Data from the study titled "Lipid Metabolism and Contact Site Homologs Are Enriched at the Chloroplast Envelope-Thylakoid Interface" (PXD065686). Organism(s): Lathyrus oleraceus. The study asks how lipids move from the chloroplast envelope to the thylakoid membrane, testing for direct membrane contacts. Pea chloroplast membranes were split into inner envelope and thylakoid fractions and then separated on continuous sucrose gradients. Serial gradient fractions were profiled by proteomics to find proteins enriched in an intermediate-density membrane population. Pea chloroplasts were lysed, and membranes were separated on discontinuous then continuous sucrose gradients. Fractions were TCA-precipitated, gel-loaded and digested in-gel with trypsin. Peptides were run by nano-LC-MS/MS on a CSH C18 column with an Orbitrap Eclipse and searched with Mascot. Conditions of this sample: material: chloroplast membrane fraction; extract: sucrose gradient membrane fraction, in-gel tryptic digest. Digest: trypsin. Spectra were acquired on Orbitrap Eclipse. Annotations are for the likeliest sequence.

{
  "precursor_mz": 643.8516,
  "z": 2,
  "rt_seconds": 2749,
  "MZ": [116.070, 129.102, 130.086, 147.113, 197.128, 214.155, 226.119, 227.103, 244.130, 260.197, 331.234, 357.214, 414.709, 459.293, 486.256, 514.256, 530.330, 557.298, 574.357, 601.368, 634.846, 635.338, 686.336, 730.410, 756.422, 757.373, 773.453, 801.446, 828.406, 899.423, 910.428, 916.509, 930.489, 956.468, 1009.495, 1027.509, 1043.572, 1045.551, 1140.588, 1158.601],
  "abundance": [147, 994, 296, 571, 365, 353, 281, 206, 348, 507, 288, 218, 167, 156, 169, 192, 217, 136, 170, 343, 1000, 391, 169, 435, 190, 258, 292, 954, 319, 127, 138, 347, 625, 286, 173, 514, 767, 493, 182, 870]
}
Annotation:
y(1): 147.113
y(2): 260.197
y(3): 331.234
y(4): 459.293
y(5): 530.330
y(6): 601.368
y(7): 730.410
y(8): 801.446
y(9): 930.489
y(10): 1043.572
y(11): 1158.601
b(2): 244.130
b(3): 357.214
b(4): 486.256
b(5): 557.298
b(6): 686.336
b(7): 757.373
b(8): 828.406
b(8)^2+: 414.709
b(9): 956.468
b(10): 1027.509
b(10)^2+: 514.256
b(11): 1140.588
y(1)-H2O: 129.102
y(1)-NH3: 130.086
b(2)-H2O: 226.119
b(2)-NH3: 227.103
b(10)-H2O: 1009.495
prec-H2O^2+: 634.846
prec-NH3^2+: 635.338
Top hit: KDLEAEAAQALK [99%]
Formula: C55H95N15O20; Monoisotopic mass: 1285.6878 Da; Precursor error: +0.7 ppm; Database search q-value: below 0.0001